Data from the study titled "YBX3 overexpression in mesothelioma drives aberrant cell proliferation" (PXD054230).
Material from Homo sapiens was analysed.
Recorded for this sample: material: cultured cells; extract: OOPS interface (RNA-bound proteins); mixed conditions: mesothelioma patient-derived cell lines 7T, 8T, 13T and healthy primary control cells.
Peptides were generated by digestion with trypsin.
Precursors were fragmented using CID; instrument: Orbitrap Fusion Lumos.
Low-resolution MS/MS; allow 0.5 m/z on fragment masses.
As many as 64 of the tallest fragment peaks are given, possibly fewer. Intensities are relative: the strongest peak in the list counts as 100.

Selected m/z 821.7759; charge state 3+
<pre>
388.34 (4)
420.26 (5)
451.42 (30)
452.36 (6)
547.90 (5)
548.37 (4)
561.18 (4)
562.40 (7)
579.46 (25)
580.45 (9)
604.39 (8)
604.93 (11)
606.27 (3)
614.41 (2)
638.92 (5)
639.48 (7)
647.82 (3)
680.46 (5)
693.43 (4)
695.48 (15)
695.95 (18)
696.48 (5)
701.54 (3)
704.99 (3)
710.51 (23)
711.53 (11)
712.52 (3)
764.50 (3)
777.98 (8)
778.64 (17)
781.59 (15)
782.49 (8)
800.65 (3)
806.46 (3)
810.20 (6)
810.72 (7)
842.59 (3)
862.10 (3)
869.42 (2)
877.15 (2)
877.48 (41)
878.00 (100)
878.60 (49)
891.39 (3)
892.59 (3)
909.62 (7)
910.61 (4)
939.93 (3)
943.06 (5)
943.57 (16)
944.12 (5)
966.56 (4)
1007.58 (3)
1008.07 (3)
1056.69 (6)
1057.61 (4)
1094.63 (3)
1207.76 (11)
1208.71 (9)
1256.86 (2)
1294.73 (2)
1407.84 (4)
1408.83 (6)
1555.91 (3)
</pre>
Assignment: (+304.21)-DPYTGQQISLFQAMQK(+304.21)
Confidence: very high
PTMs: a TMTpro tag on the N-terminus and a TMTpro tag on K16; Molecular formula: C98[13C]14H177N23[15N]4O32S; Precursor mass error: -2.7 ppm; Bond coverage: 12 of 15; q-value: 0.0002; Stretches of unproven order: P2-Y3, T4-Q6
Interpreted peaks:
* 420.26 = b1+
* 451.42 = y1+
* 452.36 = y1+ isotope
* 562.40 = y2-NH3+
* 579.46 = y2+
* 580.45 = y2+ isotope
* 604.39 = b8++
* 638.92 = b9-H2O++
* 680.46 = b3+
* 695.48 = b10-H2O++
* 710.51 = y3+
* 711.53 = y3+ isotope
* 777.98 = b11++
* 781.59 = y4+
* 782.49 = y4+ isotope
* 877.48 = b13++
* 909.62 = y5+
* 910.61 = y5+ isotope
* 943.06 = b14++
* 966.56 = b6+
* 1056.69 = y6+
* 1057.61 = y6+ isotope
* 1094.63 = b7+
* 1207.76 = b8+
* 1208.71 = b8+ isotope
* 1256.86 = y8+
* 1294.73 = b9+
* 1407.84 = b10+